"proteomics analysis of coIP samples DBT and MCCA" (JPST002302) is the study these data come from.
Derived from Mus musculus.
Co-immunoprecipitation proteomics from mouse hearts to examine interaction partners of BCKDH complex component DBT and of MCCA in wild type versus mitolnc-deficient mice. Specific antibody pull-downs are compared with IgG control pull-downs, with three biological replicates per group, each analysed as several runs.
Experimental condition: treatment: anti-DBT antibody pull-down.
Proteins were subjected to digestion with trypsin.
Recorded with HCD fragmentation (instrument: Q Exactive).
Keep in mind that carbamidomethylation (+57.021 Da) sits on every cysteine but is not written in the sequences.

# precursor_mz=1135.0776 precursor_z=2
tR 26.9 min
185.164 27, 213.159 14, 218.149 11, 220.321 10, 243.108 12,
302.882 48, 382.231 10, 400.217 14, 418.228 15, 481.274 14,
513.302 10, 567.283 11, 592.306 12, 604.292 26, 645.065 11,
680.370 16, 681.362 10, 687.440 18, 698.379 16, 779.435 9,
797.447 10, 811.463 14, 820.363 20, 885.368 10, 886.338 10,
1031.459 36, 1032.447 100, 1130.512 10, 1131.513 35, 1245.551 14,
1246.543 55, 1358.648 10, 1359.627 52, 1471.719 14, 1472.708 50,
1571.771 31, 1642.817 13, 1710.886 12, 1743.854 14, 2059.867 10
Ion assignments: 218.149: y2; 418.228: y4; 604.292: y6; 820.363: y8; 1032.447: y10; 1131.513: y11; 1246.543: y12; 1359.627: y13; 1472.708: y14; 1571.771: y15; 1642.817: y16; 1743.854: y17; 213.159: b2; 698.379: b8; 797.447: b9; 400.217: y4-H2O; 680.370: b8-H2O; 681.362: b8-NH3; 779.435: b9-H2O; 185.164: a2; 243.108: int GQG
Sequences that fit:
1) LVGQGATAVLLDVPDSEGEAQ[+0.9840]AK, 95%
Chemical formula: C97H161N25O37 | Precursor mass error: -3.5 ppm | Matched intensity: 66% | Cleavages seen: 13 of 22 | From protein: 3-hydroxyacyl-CoA dehydrogenase type-2 (Hsd17b10, A2AFQ2) | Neutral mass: 2268.141 Da